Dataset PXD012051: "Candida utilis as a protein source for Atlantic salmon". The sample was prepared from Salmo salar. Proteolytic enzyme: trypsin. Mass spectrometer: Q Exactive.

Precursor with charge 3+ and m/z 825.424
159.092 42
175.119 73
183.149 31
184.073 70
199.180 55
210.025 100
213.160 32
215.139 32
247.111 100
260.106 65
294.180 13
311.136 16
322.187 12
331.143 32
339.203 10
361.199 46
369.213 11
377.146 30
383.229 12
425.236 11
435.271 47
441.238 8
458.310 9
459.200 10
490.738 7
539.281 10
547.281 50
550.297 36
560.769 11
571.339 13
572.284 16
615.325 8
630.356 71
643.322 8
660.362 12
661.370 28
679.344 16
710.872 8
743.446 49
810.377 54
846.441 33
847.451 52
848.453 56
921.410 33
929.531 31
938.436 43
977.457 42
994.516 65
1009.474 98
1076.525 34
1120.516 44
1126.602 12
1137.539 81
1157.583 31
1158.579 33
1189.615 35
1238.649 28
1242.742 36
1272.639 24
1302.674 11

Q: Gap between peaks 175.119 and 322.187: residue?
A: The spacing comes out at 147.068. That corresponds to phenylalanine (F), residue mass 147.068.

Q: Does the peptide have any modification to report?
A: No reportable modification.

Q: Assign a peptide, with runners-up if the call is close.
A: MQAQLKPLVDNVQAQMEDLFR
Chance of being right: 99%

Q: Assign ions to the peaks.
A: {"y1": 175.119, "b2": 260.106, "y2": 322.187, "b3": 331.143, "internal PLVD": 425.236, "y3": 435.271, "b4": 459.200, "internal PLVDN": 539.281, "y4": 550.297, "b5": 572.284, "b12-H2O 2+": 660.362, "y5": 679.344, "y6": 810.377, "y7-NH3": 921.410, "y7": 938.436, "y8": 1009.474, "y9-NH3": 1120.516, "y9": 1137.539, "b11": 1238.649}